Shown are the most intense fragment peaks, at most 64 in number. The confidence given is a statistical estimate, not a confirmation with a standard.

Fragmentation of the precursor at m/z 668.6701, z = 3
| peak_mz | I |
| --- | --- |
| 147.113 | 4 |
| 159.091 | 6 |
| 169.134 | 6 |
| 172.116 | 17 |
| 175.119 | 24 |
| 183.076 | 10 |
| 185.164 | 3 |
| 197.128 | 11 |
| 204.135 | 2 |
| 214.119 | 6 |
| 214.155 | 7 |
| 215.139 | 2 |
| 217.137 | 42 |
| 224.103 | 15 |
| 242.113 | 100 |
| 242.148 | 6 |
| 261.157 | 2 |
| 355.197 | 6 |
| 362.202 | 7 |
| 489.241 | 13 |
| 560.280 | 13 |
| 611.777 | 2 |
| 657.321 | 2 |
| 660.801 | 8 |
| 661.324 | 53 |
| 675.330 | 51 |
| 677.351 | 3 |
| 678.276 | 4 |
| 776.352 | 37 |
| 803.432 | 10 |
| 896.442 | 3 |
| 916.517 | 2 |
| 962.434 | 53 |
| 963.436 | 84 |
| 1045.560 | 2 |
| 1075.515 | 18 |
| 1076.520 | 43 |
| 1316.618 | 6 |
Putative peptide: MIQLENTEELKPSETGGK
Assignment confidence: 0.90
Calculated monoisotopic mass: 2002.9881 Da
Bond coverage: 8 of 17
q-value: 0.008
Measured neutral mass: 2002.988 Da
Fragment assignments:
147.113  y1+
204.135  y2+
217.137  a2+
261.157  y3+
362.202  y4+
657.321  y7-H2O+
675.330  y7+
803.432  y8+
916.517  y9+
1045.560  y10+

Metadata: Source organism: Arabidopsis thaliana. The sample: strain: Col-0; material: roots; treatment: naphthyl acetic acid; dose: 5 µM; time: 3 days after treatment (17 days growth); medium: 0.3x Murashige and Skoog, 1% sucrose, liquid; extract: anti-GFP co-immunoprecipitation of crosslinked microsomes. The proteins had been digested by trypsin. Acquisition was done on Q Exactive.